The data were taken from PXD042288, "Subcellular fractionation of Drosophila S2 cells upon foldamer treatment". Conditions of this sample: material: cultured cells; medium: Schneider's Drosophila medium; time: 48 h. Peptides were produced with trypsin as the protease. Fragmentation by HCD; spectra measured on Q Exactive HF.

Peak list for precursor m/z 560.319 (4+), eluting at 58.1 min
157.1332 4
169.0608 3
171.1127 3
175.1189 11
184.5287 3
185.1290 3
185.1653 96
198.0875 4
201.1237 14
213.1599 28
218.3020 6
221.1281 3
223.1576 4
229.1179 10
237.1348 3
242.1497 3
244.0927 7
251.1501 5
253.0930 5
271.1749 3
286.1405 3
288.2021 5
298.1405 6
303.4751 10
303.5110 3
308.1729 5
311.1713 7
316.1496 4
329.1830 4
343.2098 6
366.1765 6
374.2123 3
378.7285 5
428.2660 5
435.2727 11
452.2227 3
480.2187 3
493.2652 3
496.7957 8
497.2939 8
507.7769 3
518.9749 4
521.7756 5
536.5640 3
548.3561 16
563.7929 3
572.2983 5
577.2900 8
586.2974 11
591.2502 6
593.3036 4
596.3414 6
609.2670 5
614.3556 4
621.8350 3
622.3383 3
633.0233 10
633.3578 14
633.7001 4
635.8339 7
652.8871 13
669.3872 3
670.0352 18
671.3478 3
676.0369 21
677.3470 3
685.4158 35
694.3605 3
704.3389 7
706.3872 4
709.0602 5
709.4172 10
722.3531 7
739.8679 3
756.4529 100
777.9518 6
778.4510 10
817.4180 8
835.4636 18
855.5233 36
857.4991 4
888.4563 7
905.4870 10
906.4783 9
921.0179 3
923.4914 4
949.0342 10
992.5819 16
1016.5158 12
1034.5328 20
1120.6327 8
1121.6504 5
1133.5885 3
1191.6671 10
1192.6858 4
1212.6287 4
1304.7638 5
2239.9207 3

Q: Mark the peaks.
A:
y1 +R: 175.1189
y2 +I: 288.2021
y3 +F: 435.2727
y4 +L: 548.3561
y5 +H: 685.4158
y5^2: 343.2098
y6 +A: 756.4529
y6^2: 378.7285
y7 +V: 855.5233
y7^2: 428.2660
y8 +H: 992.5819
y8^2: 496.7957
y9 +Q: 1120.6327
y9^3: 374.2123
y10 +A: 1191.6671
y10^2: 596.3414
y11 +L: 1304.7638
y11^2: 652.8871
y12^2 +L: 709.4172
y13^2 +H: 777.9518
y13^3: 518.9749
y14^2 +D: 835.4636
y17^2 +GGI: 949.0342
y17^3: 633.0233
y18^3 +E: 676.0369
y19^3 +V: 709.0602
b2 +LV: 213.1599
y2-NH3: 271.1749
a2: 185.1653
int LA-CO: 157.1332
int GI: 171.1127
int LA: 185.1290
int VE-CO: 201.1237
int HL-CO: 223.1576
int VE: 229.1179
int HV: 237.1348
int EGG: 244.0927
int HL: 251.1501
int DH: 253.0930
int VEG: 286.1405
int HVA: 308.1729
int IDH: 366.1765
y8^2 13C: 497.2939
y17^3 13C: 633.3578
y13^2 13C: 778.4510

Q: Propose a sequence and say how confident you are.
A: LVEGGIDHLLAQHVAHLFIR - 99%

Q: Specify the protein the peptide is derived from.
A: Glutamate--cysteine ligase (Gclc, Q9W3K5), residues 352 to 371.

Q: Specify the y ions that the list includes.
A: y1, y2, y3, y4, y5, y6, y7, y8, y9, y10, y11, y12, y13, y14, y17, y18 and y19.

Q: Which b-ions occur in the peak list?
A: b2.